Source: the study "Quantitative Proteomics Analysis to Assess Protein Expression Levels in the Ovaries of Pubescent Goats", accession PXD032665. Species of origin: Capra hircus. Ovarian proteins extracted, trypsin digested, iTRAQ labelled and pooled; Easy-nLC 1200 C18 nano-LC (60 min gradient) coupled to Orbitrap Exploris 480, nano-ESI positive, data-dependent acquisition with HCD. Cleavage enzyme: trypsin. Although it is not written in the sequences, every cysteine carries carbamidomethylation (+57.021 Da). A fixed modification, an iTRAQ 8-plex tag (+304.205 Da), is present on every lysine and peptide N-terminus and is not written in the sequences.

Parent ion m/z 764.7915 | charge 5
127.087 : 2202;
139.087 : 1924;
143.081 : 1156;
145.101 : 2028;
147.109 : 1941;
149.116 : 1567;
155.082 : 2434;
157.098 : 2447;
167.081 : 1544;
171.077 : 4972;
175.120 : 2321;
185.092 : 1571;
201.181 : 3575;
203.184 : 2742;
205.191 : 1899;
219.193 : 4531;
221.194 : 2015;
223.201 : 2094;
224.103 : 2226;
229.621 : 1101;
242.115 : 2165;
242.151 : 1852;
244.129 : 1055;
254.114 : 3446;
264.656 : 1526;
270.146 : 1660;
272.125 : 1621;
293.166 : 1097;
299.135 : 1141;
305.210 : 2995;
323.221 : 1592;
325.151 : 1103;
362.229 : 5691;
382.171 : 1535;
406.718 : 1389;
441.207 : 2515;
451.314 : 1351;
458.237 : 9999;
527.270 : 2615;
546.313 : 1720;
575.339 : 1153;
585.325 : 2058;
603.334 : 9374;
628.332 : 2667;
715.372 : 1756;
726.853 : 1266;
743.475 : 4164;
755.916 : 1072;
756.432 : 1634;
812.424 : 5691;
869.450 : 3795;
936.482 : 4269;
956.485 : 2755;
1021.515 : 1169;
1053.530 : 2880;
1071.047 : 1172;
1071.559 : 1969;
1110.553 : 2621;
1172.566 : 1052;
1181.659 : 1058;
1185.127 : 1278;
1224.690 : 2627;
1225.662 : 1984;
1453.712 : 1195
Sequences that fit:
  GPSGPP[Oxidation]GPDGNKGEP[Oxidation]GVVGAP[Oxidation]GTAGPSGPSGLPGER [0.35]
Fragment matches:
- 127.087: internal GP-CO
- 143.081: internal P[Oxidation]G-CO
- 155.082: internal GP
- 157.098: internal GV
- 167.081: internal PS-H2O
- 171.077: internal P[Oxidation]G
- 175.120: y1
- 185.092: internal PS
- 224.103: internal PSG-H2O
- 229.621: y4 2+
- 242.115: internal PSG
- 254.114: internal P[Oxidation]GT-H2O
- 270.146: internal P[Oxidation]GV
- 272.125: internal P[Oxidation]GT
- 299.135: internal GAP[Oxidation]G
- 305.210: cleaved tag
- 325.151: internal GPP[Oxidation]G
- 362.229: b1
- 406.718: y8 2+
- 441.207: y4-NH3
- 458.237: y4
- 527.270: y11 2+
- 546.313: b3
- 585.325: b4-H2O
- 603.334: b4
- 628.332: y6
- 715.372: y7
- 726.853: y16 2+
- 812.424: y8
- 869.450: y9
- 936.482: b14 2+
- 956.485: y10
- 1021.515: b16 2+
- 1053.530: y11
- 1071.047: b17 2+
- 1110.553: y12